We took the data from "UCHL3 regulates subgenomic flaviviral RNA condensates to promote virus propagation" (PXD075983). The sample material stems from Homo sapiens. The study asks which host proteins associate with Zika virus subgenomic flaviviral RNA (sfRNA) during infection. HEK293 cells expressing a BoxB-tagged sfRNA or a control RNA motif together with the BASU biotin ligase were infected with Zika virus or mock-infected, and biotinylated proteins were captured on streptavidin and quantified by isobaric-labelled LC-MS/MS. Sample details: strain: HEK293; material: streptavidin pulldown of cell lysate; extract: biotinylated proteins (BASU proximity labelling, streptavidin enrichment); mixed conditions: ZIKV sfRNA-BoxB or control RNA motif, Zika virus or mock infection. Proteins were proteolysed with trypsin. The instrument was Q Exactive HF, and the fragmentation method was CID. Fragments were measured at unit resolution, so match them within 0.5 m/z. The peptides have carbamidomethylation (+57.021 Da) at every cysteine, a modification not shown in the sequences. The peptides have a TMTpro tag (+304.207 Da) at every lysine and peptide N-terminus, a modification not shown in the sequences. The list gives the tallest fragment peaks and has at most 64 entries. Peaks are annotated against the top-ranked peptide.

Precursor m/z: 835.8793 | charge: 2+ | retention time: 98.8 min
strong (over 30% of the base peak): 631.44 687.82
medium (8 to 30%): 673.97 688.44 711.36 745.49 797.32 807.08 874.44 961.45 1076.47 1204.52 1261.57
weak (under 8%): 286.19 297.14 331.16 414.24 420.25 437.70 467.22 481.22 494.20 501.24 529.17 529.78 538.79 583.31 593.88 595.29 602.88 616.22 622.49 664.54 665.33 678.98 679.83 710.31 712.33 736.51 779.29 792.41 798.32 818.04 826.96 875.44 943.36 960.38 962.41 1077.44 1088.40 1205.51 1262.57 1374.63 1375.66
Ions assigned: 297.14 y2 +DY | 467.22 y4 +GI | 595.29 y5 +Q | 710.31 y6 +D | 797.32 y7 +S | 960.38 y8 +Y | 420.25 b1 +D | 583.31 b2 +Y | 711.36 b3 +Q | 874.44 b4 +Y | 961.45 b5 +S | 1076.47 b6 +D | 1204.52 b7 +Q | 1261.57 b8 +G | 1374.63 b9 +I | 779.29 y7-18 | 826.96 prec-18^2+ | 712.33 b3 13C | 798.32 y7 13C | 875.44 b4 13C | 962.41 b5 13C | 1077.44 b6 13C | 1205.51 b7 13C | 1262.57 b8 13C | 1375.66 b9 13C
Putative peptide: DYQYSDQGIDY
Confidence in the match: very high, 99%
Mods: only the fixed ones | Elemental formula: C68[13C]7H104N14[15N]2O27 | Error: +0.5 ppm | Explained intensity: 38% | Bonds covered: 9 of 10 | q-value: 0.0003 | Protein's organism: Homo sapiens